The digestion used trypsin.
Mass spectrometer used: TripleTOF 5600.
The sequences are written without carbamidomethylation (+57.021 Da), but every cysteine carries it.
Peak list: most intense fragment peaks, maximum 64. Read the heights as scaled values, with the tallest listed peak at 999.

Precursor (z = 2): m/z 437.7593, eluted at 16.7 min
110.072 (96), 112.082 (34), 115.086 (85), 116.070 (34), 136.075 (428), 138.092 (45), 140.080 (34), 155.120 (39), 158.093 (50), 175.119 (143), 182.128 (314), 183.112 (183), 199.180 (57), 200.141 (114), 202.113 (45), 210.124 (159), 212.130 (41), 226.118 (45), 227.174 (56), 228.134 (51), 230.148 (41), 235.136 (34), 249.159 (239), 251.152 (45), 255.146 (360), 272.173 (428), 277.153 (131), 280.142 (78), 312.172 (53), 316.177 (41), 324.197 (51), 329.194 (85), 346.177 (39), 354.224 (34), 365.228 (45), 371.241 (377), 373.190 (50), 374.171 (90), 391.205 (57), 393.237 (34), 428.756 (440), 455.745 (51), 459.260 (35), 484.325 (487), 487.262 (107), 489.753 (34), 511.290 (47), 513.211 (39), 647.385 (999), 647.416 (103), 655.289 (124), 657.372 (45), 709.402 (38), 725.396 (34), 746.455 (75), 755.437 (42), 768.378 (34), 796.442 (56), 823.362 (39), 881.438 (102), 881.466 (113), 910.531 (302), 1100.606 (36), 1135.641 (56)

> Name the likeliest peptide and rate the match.
QVYLVPR (firm, 99%)

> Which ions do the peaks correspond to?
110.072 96 unassigned
112.082 34 unassigned
115.086 85 unassigned
116.070 34 unassigned
136.075 428 immonium Y
138.092 45 unassigned
140.080 34 unassigned
155.120 39 unassigned
158.093 50 y1-NH3
175.119 143 y1
182.128 314 unassigned
183.112 183 unassigned
199.180 57 unassigned
200.141 114 a2
202.113 45 unassigned
210.124 159 b2-H2O
212.130 41 unassigned
226.118 45 unassigned
227.174 56 unassigned
228.134 51 b2
230.148 41 unassigned
235.136 34 unassigned
249.159 239 internal YL-CO
251.152 45 unassigned
255.146 360 y2-NH3
272.173 428 y2
277.153 131 internal YL
280.142 78 unassigned
312.172 53 unassigned
316.177 41 unassigned
324.197 51 y5^2+
329.194 85 unassigned
346.177 39 unassigned
354.224 34 unassigned
365.228 45 unassigned
371.241 377 y3
373.190 50 b3-H2O
374.171 90 b3-NH3
391.205 57 unassigned
393.237 34 unassigned
428.756 440 p-H2O^2+
455.745 51 unassigned
459.260 35 unassigned
484.325 487 y4
487.262 107 unassigned
489.753 34 unassigned
511.290 47 unassigned
513.211 39 unassigned
647.385 999 y5
647.416 103 unassigned
655.289 124 unassigned
657.372 45 unassigned
709.402 38 unassigned
725.396 34 unassigned
746.455 75 y6
755.437 42 unassigned
768.378 34 unassigned
796.442 56 unassigned
823.362 39 unassigned
881.438 102 unassigned
881.466 113 unassigned
910.531 302 unassigned
1100.606 36 unassigned
1135.641 56 unassigned

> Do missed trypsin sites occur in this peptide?
None.

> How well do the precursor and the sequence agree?
A theoretical m/z of 437.7609 puts the error at -3.6 ppm.

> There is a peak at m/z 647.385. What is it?
m/z 647.385 = y5; the last 5 residues (YLVPR), charge 1+.

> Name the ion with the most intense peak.
Assignment for m/z 647.385: y5, i.e. the last 5 residues (YLVPR), charge 1+.